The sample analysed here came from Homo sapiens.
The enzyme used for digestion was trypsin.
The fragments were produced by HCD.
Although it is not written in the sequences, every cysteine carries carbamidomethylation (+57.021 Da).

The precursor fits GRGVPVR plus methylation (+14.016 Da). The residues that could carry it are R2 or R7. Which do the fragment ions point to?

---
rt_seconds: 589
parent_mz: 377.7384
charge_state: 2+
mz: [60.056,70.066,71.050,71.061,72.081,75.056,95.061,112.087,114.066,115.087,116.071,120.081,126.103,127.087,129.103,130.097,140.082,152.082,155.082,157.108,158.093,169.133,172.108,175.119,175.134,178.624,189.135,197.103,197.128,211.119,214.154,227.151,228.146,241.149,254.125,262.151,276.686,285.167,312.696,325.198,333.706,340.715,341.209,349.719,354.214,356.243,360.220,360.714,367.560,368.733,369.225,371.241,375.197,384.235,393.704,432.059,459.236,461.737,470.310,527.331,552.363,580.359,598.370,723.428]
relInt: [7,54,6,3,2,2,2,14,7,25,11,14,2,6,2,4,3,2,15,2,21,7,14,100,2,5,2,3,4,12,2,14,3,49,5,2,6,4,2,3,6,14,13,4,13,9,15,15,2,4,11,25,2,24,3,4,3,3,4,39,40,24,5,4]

A modification at R2 accounts for y1 at 175.119, b5++ at 241.149 and y5 at 527.331, whereas one at R7 does not. The residue carrying it is R2: GR[+14.0157]GVPVR.

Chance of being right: 0.98
Peak annotations: y1 175.12; P immonium 70.07; b5++ 241.15; a6 552.36; y5 527.33; y3 371.24; b6 580.36; b4 384.24; y1-NH3 158.09; R-NH3 immonium 112.09; y6-NH3++ 340.72; y3-NH3 354.21; b2-NH3 211.12; precursor-NH3++ 369.23; a4 356.24; VP-CO internal 169.13; precursor-H2O++ 368.73; y4 470.31; VP internal 197.13; b3 285.17; b2 228.15; y1-H2O 157.11; V immonium 72.08